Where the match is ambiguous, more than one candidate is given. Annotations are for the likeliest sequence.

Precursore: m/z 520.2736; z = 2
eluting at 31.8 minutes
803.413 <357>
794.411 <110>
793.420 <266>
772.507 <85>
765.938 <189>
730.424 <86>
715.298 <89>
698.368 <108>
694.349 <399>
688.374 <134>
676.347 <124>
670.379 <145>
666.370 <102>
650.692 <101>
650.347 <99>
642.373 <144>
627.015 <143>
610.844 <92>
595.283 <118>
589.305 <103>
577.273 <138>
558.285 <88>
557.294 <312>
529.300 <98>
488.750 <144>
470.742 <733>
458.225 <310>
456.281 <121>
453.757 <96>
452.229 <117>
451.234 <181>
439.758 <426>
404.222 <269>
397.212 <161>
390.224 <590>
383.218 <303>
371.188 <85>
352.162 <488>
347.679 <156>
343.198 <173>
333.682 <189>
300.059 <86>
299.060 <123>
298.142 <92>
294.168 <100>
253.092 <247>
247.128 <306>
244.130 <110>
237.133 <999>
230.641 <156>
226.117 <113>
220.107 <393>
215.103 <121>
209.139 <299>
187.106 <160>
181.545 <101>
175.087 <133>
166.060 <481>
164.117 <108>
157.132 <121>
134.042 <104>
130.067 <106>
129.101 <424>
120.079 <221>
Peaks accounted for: y1 +D at 134.04, y2 +L at 247.13, y7 at 803.41, y8++ +H at 470.74, b2 +VH at 237.13, b3 +D at 352.16, b4 +V at 451.23, b4++ at 226.12, b6 +KD at 694.35, b6++ at 347.68, b7 +V at 793.42, b7++ at 397.21, b8++ +L at 453.76, y6-H2O at 670.38, b6-H2O at 676.35, a2 at 209.14, internal DVK at 343.20, internal KDVL at 456.28, internal DVKD at 458.23
Likeliest peptide: VHDVKDVLD 0.99
Modifications: none | Elemental formula: C45H74N12O16 | Monoisotopic mass: 1038.5346 Da | Bond coverage: 7 of 8 | Protein's organism: Homo sapiens | Neutral mass: 1038.533 Da | Residues the ladder does not order: K5-D6

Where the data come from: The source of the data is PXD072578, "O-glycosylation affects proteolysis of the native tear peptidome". Organism of origin: Homo sapiens. Recorded for this sample: material: tear fluid; extract: endogenous peptides (10 kDa filtrate). No protease was used to prepare these peptides. These are HCD spectra acquired on Orbitrap Eclipse.